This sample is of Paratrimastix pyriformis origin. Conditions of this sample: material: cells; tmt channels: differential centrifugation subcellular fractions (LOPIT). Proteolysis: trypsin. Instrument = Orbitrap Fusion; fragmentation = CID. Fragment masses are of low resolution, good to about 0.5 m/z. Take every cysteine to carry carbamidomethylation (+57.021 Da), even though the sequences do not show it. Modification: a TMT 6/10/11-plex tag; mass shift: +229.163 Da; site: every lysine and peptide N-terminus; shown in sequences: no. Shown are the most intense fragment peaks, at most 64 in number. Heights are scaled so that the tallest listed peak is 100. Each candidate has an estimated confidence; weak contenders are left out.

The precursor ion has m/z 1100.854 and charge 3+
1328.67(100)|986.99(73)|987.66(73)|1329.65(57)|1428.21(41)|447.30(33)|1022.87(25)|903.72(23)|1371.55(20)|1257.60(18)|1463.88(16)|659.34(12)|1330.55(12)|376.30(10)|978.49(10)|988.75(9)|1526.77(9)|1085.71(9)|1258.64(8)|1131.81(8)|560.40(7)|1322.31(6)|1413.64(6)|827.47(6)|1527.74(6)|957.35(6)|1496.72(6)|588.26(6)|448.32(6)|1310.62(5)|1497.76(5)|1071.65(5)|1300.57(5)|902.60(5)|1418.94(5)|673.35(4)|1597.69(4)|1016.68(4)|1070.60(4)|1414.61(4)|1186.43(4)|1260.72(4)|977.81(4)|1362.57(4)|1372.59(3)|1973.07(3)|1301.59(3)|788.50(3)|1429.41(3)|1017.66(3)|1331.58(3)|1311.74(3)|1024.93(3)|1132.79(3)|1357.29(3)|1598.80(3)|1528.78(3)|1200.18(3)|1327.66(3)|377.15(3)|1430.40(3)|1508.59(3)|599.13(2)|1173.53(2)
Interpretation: WGDAPAEDDAAPAGEDENEDIDDLIAK, 0.99
Elemental formula: C135[13C]8H216N32[15N]2O55
Bond coverage: 16 of 26
Source protein: THUMP domain-containing protein (PAPYR_1522, A0ABQ8URU2)
Neutral mass: 3299.540 Da
Order not fixed by the main ion series: W1-D3, P5-A6, E7-D8, P12-A13, G14-N18, D23-L24
Annotated peaks:
| m/z | ion |
|---|---|
| 376.30 | y1 |
| 377.15 | y1 iso1 |
| 447.30 | y2 |
| 448.32 | y2 iso1 |
| 588.26 | b3 |
| 659.34 | b4 |
| 788.50 | y5 |
| 827.47 | b6 |
| 903.72 | y6 |
| 986.99 | y16++ |
| 1016.68 | y7 |
| 1017.66 | y7 iso1 |
| 1022.87 | y17++ |
| 1071.65 | b8 |
| 1085.71 | b19++ |
| 1131.81 | y8 |
| 1132.79 | y8 iso1 |
| 1186.43 | b9 |
| 1257.60 | b10 |
| 1258.64 | b10 iso1 |
| 1260.72 | y9 |
| 1310.62 | b11-H2O |
| 1311.74 | b11-H2O iso1 |
| 1328.67 | b11 |
| 1329.65 | b11 iso1 |
| 1357.29 | y24++ |
| 1371.55 | b24++ |
| 1496.72 | b13 |
| 1497.76 | b13 iso1 |
| 1973.07 | y16 |